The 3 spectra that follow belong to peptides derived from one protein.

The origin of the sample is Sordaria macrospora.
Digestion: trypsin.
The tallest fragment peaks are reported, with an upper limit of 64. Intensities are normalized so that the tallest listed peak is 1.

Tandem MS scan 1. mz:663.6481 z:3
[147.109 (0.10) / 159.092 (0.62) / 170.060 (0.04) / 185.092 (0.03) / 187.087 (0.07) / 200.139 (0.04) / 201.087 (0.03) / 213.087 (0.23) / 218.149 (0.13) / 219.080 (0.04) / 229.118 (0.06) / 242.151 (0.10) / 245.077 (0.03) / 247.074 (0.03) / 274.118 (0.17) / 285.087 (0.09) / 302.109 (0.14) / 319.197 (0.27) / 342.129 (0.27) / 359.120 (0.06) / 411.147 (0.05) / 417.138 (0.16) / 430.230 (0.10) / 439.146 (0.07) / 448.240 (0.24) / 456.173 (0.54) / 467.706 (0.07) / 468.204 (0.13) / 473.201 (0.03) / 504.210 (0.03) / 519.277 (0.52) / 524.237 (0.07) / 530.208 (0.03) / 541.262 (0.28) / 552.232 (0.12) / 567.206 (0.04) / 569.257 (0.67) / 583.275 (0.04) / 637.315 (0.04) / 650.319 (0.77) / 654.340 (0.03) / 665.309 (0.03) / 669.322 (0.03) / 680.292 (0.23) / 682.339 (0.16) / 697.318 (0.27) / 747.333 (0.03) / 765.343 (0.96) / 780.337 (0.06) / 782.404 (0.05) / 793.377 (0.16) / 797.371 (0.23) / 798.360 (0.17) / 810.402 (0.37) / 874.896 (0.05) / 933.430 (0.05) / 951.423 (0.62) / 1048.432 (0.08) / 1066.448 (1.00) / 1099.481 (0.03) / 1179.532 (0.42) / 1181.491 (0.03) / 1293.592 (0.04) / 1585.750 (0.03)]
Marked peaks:
mz,ion
218.149,y2 +AK
319.197,y3 +T
448.240,y4 +E
519.277,y5 +A
650.319,y6 +M
765.343,y7 +D
951.423,y8 +W
1066.448,y9 +D
1179.532,y10 +L
242.151,b3 +AGI
583.275,b6 +PDE
697.318,b7 +N
810.402,b8 +I
200.139,y2-H2O
430.230,y4-H2O
747.333,y7-H2O
467.706,y8-NH3^2
1048.432,y9-H2O
680.292,b7-NH3
793.377,b8-NH3
669.322,a7
782.404,a8
185.092,PD-CO internal
201.087,AE internal
213.087,PD internal
219.080,DM-CO internal
229.118,LD internal
245.077,DE internal
247.074,DM internal
342.129,PDE internal
359.120,DEN internal
417.138,DWD internal
456.173,PDEN internal
569.257,PDENI internal
682.339,PDENIL internal
159.092,W immonium
Hits:
1) AGIPDENILDWDMAETAK | confident

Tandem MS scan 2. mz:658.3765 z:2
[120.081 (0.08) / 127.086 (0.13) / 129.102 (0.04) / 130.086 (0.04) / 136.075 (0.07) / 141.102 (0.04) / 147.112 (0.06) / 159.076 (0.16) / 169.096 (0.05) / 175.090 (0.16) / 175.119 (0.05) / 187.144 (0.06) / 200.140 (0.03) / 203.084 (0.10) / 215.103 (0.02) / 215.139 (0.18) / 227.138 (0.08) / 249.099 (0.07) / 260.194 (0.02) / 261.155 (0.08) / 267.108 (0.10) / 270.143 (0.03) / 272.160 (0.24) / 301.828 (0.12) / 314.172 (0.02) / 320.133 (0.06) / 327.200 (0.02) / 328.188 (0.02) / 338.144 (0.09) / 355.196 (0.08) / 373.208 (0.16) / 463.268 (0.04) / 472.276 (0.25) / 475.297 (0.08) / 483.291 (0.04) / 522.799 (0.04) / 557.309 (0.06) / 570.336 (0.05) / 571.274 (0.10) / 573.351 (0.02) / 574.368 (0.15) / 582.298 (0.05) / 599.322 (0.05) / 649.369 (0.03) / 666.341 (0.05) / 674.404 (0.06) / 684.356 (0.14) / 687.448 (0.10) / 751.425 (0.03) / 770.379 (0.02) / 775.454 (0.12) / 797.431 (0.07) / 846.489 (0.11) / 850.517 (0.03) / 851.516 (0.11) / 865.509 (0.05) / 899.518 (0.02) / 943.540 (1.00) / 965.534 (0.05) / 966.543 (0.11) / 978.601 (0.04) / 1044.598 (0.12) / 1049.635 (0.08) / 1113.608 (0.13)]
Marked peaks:
mz,ion
147.112,y1 +K
260.194,y2 +I
573.351,y5 +AEL
674.404,y6 +T
775.454,y7 +T
846.489,y8 +A
943.540,y9 +P
472.276,y9^2
1044.598,y10 +T
522.799,y10^2
159.076,b2 +SA
272.160,b3 +L
373.208,b4 +T
129.102,y1-H2O
130.086,y1-NH3
463.268,y9-H2O^2
570.336,y11-H2O^2
355.196,b4-H2O
649.369,prec-H2O^2
141.102,PA-CO internal
169.096,PA internal
187.144,LT-CO internal
215.139,LT internal
270.143,TPA internal
314.172,AEL internal
571.274,PATTAE internal
Hits:
1) SALTPATTAELIK | confident
Probably mixed in: AMFDYLVATKR, charge 2, m/z 657.85; its peaks: y1 175.119, b2 203.084, y4 475.297, y5 574.368, y6 687.448, y7 850.517, y8 965.534

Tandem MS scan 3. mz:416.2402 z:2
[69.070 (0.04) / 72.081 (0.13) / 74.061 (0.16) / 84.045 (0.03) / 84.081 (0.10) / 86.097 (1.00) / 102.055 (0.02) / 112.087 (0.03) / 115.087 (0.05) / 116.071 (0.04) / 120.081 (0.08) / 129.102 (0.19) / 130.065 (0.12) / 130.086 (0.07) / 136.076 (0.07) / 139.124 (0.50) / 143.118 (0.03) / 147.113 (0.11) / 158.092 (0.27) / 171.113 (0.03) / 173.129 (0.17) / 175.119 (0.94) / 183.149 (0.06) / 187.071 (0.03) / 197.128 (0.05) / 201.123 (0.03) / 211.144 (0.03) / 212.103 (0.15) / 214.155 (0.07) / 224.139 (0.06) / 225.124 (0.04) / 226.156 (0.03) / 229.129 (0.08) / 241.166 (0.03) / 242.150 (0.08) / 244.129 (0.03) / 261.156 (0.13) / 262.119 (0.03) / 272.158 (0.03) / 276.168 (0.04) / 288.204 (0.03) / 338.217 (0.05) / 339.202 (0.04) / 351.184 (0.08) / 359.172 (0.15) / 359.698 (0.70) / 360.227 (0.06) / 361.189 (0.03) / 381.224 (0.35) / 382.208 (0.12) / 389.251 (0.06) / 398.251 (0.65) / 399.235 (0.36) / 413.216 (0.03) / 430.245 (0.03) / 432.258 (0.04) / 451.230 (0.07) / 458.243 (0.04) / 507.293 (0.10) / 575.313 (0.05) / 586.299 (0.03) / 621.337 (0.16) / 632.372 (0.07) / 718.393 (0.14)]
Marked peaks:
mz,ion
147.113,y1 +K
261.156,y2 +N
360.227,y3 +V
507.293,y4 +F
621.337,y5 +N
718.393,y6 +P
359.698,y6^2
211.144,b2 +IP
129.102,y1-H2O
130.086,y1-NH3
244.129,y2-NH3
351.184,y6-NH3^2
183.149,a2
359.172,PNF internal
361.189,NFV internal
458.243,PNFV internal
72.081,V immonium
84.081,K-NH3 immonium
86.097,L/I immonium
120.081,F immonium
Hits:
1) IPNFVNK | confident

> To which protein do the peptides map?
Saccharopine dehydrogenase [NAD(+), L-lysine-forming] (SMACR_02849, A0A8S8ZV45).

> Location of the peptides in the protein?
SALTPATTAELIK (133-145), AGIPDENILDWDMAETAK (327-344), IPNFVNK (367-373).

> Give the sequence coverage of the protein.
38 of 486 residues covered (8%).